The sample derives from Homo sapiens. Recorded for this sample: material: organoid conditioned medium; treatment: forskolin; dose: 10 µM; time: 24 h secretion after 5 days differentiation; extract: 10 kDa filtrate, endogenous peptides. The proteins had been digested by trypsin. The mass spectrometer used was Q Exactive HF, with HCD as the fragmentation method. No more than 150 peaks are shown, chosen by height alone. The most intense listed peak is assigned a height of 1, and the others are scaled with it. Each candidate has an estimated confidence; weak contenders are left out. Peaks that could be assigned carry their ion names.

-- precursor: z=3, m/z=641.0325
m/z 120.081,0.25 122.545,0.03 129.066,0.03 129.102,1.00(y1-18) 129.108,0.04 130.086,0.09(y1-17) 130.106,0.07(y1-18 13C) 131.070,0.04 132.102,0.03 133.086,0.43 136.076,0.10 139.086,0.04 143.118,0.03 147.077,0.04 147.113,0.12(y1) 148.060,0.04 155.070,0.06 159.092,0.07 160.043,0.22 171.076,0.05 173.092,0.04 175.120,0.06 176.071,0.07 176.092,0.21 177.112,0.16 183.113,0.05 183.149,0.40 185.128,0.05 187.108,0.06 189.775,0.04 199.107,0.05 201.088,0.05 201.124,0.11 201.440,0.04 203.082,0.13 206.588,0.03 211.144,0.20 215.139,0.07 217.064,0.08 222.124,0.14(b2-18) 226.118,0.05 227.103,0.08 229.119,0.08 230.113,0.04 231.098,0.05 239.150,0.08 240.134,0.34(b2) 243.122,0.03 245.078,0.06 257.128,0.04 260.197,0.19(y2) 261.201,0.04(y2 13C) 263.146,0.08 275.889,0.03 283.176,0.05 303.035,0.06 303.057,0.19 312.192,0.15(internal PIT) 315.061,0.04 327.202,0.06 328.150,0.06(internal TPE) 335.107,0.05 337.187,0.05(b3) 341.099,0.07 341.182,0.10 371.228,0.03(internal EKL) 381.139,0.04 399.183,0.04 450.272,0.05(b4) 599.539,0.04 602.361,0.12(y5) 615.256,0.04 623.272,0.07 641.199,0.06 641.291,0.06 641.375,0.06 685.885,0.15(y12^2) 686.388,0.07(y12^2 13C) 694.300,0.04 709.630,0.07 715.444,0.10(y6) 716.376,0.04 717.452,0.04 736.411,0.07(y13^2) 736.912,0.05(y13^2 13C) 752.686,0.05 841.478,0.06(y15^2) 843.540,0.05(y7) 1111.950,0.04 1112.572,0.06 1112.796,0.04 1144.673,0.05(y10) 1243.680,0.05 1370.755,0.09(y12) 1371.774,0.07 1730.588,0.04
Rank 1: (pyro)-QKPITPETAEKLARDLK - very strong
Modified residues: cyclisation to pyroglutamate on the N-terminus; Chemical formula: C85H145N23O27; Precursor mass error: +4.0 ppm; Share of listed intensity explained: 36%; Backbone bonds with an ion: 10 of 16; Organism: Homo sapiens; Measured neutral mass: 1920.076 Da